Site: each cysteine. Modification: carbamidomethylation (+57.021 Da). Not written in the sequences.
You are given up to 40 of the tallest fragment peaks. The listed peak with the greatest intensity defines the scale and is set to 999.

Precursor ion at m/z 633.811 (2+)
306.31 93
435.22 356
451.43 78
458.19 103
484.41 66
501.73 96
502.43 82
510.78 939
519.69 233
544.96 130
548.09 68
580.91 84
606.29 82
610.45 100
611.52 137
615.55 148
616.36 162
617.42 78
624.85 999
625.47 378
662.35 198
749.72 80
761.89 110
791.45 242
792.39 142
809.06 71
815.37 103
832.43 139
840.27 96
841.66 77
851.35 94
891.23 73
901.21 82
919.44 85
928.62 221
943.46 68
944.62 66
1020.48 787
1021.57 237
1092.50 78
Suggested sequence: FVTQENIEMR [99%]
Modifications: none
Monoisotopic mass: 1265.6074 Da
Intensity explained: 64%
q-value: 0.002
Residues the ladder does not order: F1-V2, N6-I7
Peak labels:
306.31 93 y2
435.22 356 y3
451.43 78 y7-H2O(2+)
458.19 103 b4-H2O
484.41 66 unassigned
501.73 96 y8-H2O(2+)
502.43 82 unassigned
510.78 939 y8(2+)
519.69 233 unassigned
544.96 130 unassigned
548.09 68 unassigned
580.91 84 unassigned
606.29 82 unassigned
610.45 100 unassigned
611.52 137 unassigned
615.55 148 unassigned
616.36 162 unassigned
617.42 78 unassigned
624.85 999 prec-H2O(2+)
625.47 378 unassigned
662.35 198 y5
749.72 80 unassigned
761.89 110 unassigned
791.45 242 y6
792.39 142 y6 iso1
809.06 71 unassigned
815.37 103 b7-NH3
832.43 139 b7
840.27 96 unassigned
841.66 77 unassigned
851.35 94 unassigned
891.23 73 unassigned
901.21 82 unassigned
919.44 85 y7
928.62 221 unassigned
943.46 68 b8-H2O
944.62 66 unassigned
1020.48 787 y8
1021.57 237 y8 iso1
1092.50 78 b9

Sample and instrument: Organisms in this study: Mus musculus and Rattus norvegicus. The sample: material: brain plasma membrane-enriched fraction; genotype: wild type; extract: solubilised in ComplexioLyte CL-47. For digestion, trypsin was used. Low-resolution MS/MS; allow 0.5 m/z on fragment masses.